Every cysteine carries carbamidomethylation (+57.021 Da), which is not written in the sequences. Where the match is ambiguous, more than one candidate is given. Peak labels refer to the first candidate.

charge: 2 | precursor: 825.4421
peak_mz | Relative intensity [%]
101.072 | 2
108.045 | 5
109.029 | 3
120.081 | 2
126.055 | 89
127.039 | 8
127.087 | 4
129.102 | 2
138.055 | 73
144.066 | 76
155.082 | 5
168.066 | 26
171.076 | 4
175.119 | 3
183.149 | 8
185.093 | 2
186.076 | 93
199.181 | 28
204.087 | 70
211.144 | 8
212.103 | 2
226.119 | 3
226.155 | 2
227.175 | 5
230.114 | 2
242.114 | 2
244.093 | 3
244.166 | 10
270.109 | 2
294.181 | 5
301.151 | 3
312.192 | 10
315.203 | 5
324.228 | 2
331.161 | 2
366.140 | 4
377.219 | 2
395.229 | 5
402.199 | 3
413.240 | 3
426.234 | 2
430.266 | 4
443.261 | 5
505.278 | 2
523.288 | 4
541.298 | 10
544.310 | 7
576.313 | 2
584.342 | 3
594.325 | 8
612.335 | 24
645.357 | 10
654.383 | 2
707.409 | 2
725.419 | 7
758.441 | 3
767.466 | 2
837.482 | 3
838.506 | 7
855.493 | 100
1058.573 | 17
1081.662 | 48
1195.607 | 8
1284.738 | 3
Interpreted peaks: 244.17 -> y2; 315.20 -> y3; 443.26 -> y4; 544.31 -> y5; 645.36 -> y6; 758.44 -> y7; 855.49 -> y8; 227.18 -> b2; 324.23 -> b3; 767.47 -> b7; 838.51 -> b8; 129.10 -> y1-H2O; 226.16 -> y2-H2O; 426.23 -> y4-NH3; 837.48 -> y8-H2O; 199.18 -> a2; 138.06 -> HexNAc fragment; 144.07 -> HexNAc fragment; 168.07 -> HexNAc-2H2O; 186.08 -> HexNAc-H2O; 204.09 -> HexNAc; 366.14 -> HexHexNAc; 1081.66 -> Y0; 1284.74 -> Y1; 183.15 -> int IP-CO; 211.14 -> int IP; 212.10 -> int TQ-H2O; 230.11 -> int TQ; 294.18 -> int PLT-H2O; 301.15 -> int TQA; 312.19 -> int PLT; 331.16 -> int TTQ; 402.20 -> int TTQA; 413.24 -> int PLTT; 541.30 -> int PLTTQ; 612.34 -> int PLTTQA; 101.07 -> immonium Q
ID: LIPLTTQAPK plus O-linked sugar of composition HexNAc2Hex1 (+568.212 Da), site not determined, probability 0.90
Measured neutral mass: 1648.870 Da

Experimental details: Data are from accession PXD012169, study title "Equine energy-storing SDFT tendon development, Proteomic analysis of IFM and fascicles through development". The sample originates from Equus caballus. Sample details: material: superficial digital flexor tendon fascicles; time: 0 days (not weight-bearing). Proteolysis was carried out with trypsin. Note that the instrument was Q Exactive.